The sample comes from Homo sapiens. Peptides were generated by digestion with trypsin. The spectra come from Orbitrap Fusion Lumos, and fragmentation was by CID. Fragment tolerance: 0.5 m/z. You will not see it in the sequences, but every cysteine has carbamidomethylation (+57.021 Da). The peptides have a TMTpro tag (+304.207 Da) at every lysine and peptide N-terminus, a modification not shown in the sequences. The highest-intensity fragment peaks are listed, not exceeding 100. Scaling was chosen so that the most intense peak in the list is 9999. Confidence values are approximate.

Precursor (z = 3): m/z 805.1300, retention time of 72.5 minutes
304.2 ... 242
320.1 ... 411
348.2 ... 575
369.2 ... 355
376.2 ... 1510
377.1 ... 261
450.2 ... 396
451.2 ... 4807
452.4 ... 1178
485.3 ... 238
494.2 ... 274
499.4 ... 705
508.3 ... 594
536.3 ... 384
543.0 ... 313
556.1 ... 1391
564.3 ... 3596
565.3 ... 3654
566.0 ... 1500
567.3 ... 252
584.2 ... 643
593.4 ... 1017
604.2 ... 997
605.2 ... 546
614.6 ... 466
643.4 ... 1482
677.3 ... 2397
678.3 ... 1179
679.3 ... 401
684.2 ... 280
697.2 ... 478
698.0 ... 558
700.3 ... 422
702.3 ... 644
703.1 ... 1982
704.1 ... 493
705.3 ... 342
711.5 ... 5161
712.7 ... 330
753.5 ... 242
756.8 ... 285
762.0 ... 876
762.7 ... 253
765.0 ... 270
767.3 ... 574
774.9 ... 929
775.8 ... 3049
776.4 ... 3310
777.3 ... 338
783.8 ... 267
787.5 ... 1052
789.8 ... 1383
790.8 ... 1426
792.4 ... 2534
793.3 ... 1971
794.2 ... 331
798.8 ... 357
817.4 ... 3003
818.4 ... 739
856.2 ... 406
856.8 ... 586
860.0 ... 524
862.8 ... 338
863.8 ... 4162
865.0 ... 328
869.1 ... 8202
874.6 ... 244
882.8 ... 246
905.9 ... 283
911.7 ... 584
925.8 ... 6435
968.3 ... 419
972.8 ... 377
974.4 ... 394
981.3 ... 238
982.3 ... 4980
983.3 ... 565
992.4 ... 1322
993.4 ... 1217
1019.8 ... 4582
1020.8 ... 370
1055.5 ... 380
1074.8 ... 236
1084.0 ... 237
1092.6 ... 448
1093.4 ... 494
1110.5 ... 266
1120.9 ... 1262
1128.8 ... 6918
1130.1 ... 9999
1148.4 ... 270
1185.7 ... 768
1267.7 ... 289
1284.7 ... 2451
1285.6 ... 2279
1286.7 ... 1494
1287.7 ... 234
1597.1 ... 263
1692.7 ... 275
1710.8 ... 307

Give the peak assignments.
y1 +K = 451.2 | y2 +L = 564.3 | y3 +L = 677.3 | y4 +D = 792.4 | y6 +EA = 992.4 | y9^2+ +GVH = 643.4 | y16^2+ = 1019.8 | b1 +A = 376.2 | b5 = 817.4 | b9 = 1185.7 | b9^2+ = 593.4 | b10 +V = 1284.7 | b11^2+ +H = 711.5 | b12^2+ +E = 776.4 | b14^2+ +AD = 869.1 | b15^2+ +L = 925.8 | b16^2+ +L = 982.3 | y12-H2O^2+ = 789.8 | b8-H2O = 1110.5 | b9-H2O^2+ = 584.2 | a1 = 348.2 | b8^2+ or y7^2+ = 565.3 | b3 or y14^3+ = 604.2 | b1 13C = 377.1 | y1 13C = 452.4 | y3 13C = 678.3 | b5 13C = 818.4

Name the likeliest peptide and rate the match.
APMVNPTLGVHEADLLK (99%)

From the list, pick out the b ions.
b1, b5, b9, b10, b11, b12, b14, b15 and b16.

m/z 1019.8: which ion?
m/z 1019.8 is y16^2+: the last 16 residues (PMVNPTLGVHEADLLK), charge 2+.

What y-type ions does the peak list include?
y1, y2, y3, y4, y6, y9 and y16.

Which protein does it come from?
NAD(P) transhydrogenase, mitochondrial (NNT, Q13423), residues 130 to 146.